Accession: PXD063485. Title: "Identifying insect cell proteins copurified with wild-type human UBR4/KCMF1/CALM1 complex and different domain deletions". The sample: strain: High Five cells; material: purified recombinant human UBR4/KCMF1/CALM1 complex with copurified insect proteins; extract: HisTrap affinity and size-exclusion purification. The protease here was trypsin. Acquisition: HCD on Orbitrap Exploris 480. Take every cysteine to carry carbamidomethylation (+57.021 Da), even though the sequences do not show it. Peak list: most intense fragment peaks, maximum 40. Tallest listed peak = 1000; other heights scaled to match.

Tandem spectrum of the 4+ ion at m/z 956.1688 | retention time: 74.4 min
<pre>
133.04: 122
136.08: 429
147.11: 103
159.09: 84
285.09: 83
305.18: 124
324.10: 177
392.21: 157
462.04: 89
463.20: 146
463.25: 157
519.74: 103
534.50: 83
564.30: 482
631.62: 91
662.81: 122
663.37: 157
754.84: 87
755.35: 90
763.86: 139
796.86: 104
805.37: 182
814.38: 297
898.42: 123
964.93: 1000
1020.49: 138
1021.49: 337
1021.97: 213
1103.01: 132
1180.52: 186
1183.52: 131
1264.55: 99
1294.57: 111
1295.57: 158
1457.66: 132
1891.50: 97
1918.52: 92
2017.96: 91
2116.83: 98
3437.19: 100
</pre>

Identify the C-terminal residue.
K = lysine.

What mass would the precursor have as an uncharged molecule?
The neutral mass is 3820.646 Da, from (m/z − 1.00728) × 4.

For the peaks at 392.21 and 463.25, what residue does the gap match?
The peaks are 71.04 apart, matching alanine (A) with residue mass 71.04.

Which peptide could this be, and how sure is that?
TPRSDCHALTANTTTWDIYCYNCNNEVTASSAK 0.99

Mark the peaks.
964.93	b17²⁺
564.30	y6
136.08	imm(Y)
1021.49	b18²⁺
814.38	b15²⁺
1180.52	y11
805.37	b15-H2O²⁺
324.10	internal-YC
1295.57	y12+i
463.25	y5
392.21	y4
663.37	y7
463.20	b8²⁺
763.86	b14²⁺
1020.49	y10
1457.66	y13
1103.01	b19²⁺
305.18	y3
898.42	b16-H2O²⁺
133.04	imm(C(cam))
662.81	b12²⁺
1294.57	y12
519.74	b9²⁺
147.11	y1
1264.55	b21²⁺
755.35	b14-NH3²⁺
754.84	b14-H2O²⁺
159.09	imm(W)